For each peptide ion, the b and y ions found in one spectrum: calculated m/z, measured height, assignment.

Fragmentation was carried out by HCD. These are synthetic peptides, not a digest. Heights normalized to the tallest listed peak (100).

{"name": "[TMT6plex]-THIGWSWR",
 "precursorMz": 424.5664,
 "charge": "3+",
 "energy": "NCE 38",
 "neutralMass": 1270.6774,
 "mzs": [804.415, 691.331, 638.382, 634.310, 581.361, 468.277, 456.250, 448.230, 361.198, 331.218, 319.695, 291.184, 234.642, 175.119],
 "intensities": [6, 58, 4, 14, 3, 100, 1, 26, 9, 69, 5, 2, 21, 46],
 "ann": ["y6", "y5", "b4", "y4", "b3", "b2", "b6^2", "y3", "y2", "b1", "b4^2", "b3^2", "b2^2", "y1"]}

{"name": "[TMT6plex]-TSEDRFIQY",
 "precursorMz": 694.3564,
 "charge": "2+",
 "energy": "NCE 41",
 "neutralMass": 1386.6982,
 "mzs": [1057.495, 970.463, 965.489, 841.420, 726.393, 662.319, 603.819, 547.292, 539.790, 483.248, 418.250, 409.714, 331.218, 310.140, 182.081],
 "intensities": [16, 6, 4, 35, 68, 100, 10, 57, 12, 12, 29, 56, 28, 9, 16],
 "ann": ["y8", "y7", "b6", "y6", "y5", "b4", "b8^2", "b3", "b7^2", "b6^2", "b2", "b5^2", "b1", "y2", "y1"]}

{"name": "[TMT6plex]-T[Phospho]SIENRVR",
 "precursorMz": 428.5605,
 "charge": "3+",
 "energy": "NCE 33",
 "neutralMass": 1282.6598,
 "mzs": [740.343, 611.300, 498.216, 437.249, 411.184, 393.733, 337.191, 274.187, 272.669, 215.648, 175.119],
 "intensities": [2, 2, 2, 13, 3, 4, 8, 6, 100, 2, 20],
 "ann": ["b4", "b3", "b2", "y7^2", "b1", "y6^2", "y5^2", "y2", "y4^2", "y3^2", "y1"]}

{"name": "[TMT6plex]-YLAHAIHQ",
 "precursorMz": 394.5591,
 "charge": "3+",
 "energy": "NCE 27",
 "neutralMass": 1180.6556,
 "mzs": [898.535, 785.451, 714.414, 605.315, 577.355, 518.300, 506.318, 468.257, 449.771, 397.219, 395.222, 393.234, 357.710, 338.680, 303.161, 284.135, 147.076],
 "intensities": [25, 22, 8, 10, 80, 22, 44, 23, 17, 8, 34, 100, 68, 4, 23, 28, 51],
 "ann": ["b6", "b5", "b4", "y5", "b3", "b7^2", "b2", "y4", "b6^2", "y3", "y7^2", "b1", "b4^2", "y6^2", "y5^2", "y2", "y1"]}

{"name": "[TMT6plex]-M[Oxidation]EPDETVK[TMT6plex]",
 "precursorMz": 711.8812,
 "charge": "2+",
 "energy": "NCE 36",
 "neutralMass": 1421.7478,
 "mzs": [1046.557, 948.418, 917.514, 847.370, 820.461, 718.328, 705.434, 576.392, 506.248, 475.344, 459.261, 377.206, 376.276],
 "intensities": [29, 6, 100, 5, 7, 12, 58, 27, 29, 20, 2, 20, 54],
 "ann": ["y7", "b6", "y6", "b5", "y5", "b4", "y4", "y3", "b2", "y2", "y6^2", "b1", "y1"]}

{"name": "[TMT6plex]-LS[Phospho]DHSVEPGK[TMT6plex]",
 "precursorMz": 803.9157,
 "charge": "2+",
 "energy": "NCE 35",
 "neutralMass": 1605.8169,
 "mzs": [1097.579, 982.552, 845.493, 758.461, 659.393, 625.280, 530.350, 491.780, 433.297, 376.276, 343.254],
 "intensities": [2, 19, 13, 9, 17, 7, 100, 2, 5, 22, 20],
 "ann": ["y8", "y7", "y6", "y5", "y4", "b3", "y3", "y7^2", "y2", "y1", "b1"]}

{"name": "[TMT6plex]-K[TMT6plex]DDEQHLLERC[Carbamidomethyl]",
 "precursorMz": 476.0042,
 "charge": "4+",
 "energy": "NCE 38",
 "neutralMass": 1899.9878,
 "mzs": [1074.583, 946.525, 827.419, 817.482, 690.360, 606.325, 577.276, 537.795, 522.956, 473.766, 464.192, 442.247, 414.213, 409.245, 404.552, 362.178, 351.731, 335.150, 294.218, 179.048],
 "intensities": [3, 2, 5, 2, 34, 13, 70, 100, 1, 59, 20, 3, 7, 67, 11, 2, 18, 11, 2, 7],
 "ann": ["b5", "b4", "y6", "b3", "y5", "b6^2", "y4", "b5^2", "b9^3", "b4^2", "y3", "b7^3", "y6^2", "b3^2", "b6^3", "y8^3", "b2^2", "y2", "b1^2", "y1"]}